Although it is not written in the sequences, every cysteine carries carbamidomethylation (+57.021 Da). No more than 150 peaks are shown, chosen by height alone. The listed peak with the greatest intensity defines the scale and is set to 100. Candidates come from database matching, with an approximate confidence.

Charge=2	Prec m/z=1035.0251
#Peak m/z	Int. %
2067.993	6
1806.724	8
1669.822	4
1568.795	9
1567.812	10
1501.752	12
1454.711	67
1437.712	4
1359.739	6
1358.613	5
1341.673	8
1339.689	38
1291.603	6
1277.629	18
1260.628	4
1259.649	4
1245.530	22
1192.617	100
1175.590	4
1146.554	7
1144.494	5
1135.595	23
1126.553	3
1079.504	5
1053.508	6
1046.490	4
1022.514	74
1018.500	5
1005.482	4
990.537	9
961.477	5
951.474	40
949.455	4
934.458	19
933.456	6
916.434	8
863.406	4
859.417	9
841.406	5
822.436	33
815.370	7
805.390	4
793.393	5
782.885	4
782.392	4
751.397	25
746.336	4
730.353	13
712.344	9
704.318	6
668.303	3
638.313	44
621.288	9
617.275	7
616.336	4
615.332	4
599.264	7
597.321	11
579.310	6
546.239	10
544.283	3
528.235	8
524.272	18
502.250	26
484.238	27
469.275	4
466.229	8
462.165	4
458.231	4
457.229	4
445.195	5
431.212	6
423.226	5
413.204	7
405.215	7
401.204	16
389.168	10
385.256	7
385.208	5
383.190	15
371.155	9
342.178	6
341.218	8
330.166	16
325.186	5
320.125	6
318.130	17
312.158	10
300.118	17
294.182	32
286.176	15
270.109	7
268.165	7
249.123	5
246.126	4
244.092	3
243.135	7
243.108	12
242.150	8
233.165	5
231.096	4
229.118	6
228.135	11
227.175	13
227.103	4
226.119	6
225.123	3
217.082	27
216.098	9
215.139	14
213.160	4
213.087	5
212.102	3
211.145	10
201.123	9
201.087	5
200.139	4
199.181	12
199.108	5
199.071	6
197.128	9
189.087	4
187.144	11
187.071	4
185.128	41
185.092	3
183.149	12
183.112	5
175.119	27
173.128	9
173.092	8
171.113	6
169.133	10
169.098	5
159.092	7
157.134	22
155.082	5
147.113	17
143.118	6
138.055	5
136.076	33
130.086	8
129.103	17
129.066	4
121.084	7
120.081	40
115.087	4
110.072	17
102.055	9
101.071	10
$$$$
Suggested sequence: LATDTLDFGLAEAINTEFK
Estimated probability: 99%
PTMs: none; Protein match: Vimentin (vim, Q9YHX5); Protein positions: 70-88; Protein's organism: Danio rerio; Measured neutral mass: 2068.036 Da; Residues whose order the peaks leave open: L1-A2
Assigned peaks: 147.11 = y1, 294.18 = y2, 423.23 = y3, 524.27 = y4, 638.31 = y5, 751.40 = y6, 822.44 = y7, 951.47 = y8, 1022.51 = y9, 1135.60 = y10, 1192.62 = y11, 1339.69 = y12, 1454.71 = y13, 1567.81 = y14, 185.13 = b2, 286.18 = b3, 401.20 = b4, 502.25 = b5, 615.33 = b6, 730.35 = b7, 934.46 = b9, 129.10 = y1-H2O, 130.09 = y1-NH3, 405.22 = y3-H2O, 621.29 = y5-NH3, 933.46 = y8-H2O, 1005.48 = y9-NH3, 1175.59 = y11-NH3, 268.17 = b3-H2O, 383.19 = b4-H2O, 484.24 = b5-H2O, 597.32 = b6-H2O, 712.34 = b7-H2O, 859.42 = b8-H2O, 916.43 = b9-H2O, 157.13 = a2, 143.12 = int(GL-CO), 155.08 = int(AT-H2O), 171.11 = int(GL), 173.09 = int(AT), 187.14 = int(TL-CO), 189.09 = int(TD-CO), 197.13 = int(TL-H2O), 199.07 = int(TD-H2O), 200.14 = int(IN-CO), 201.09 = int(AE), 201.12 = int(LD-CO), 213.09 = int(TE-H2O), 215.14 = int(TL), 216.10 = int(NT), 217.08 = int(TD), 228.14 = int(IN), 229.12 = int(LD), 231.10 = int(TE), 242.15 = int(GLA), 300.12 = int(TDT-H2O), 318.13 = int(TDT), 320.13 = int(DFG), 330.17 = int(DTL), 385.21 = int(LAEA), 389.17 = int(ATDT), 431.21 = int(TDTL), 445.20 = int(DTLD), 102.06 = immonium E, 120.08 = immonium F, 121.08 = immonium F 13C

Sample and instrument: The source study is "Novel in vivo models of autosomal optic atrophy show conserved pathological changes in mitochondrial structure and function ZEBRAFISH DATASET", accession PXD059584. Sample organism: Danio rerio. Conditions of this sample: material: larval heads. Enzyme: trypsin. The data come from Q Exactive. Fragment peaks have been charge-reduced to 1+ wherever their charge could be determined.